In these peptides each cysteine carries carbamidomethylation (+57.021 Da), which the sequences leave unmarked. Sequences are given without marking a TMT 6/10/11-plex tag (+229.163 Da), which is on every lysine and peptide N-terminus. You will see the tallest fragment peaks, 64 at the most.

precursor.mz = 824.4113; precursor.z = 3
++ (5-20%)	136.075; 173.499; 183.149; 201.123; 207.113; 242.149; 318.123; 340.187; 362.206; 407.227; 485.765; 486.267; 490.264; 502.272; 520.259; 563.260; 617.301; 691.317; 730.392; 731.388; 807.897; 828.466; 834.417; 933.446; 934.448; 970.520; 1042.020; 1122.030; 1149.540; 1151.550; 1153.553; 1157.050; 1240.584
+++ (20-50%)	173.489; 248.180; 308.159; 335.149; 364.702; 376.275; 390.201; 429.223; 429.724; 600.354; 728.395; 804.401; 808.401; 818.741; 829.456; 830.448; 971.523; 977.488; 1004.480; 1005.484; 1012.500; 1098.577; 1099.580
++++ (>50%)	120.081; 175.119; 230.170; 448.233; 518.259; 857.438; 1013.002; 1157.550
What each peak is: none
Top hit: none found

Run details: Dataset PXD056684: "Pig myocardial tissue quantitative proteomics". Biological source: Sus scrofa domesticus. Digestion enzyme: trypsin. Instrument: Orbitrap Fusion, HCD.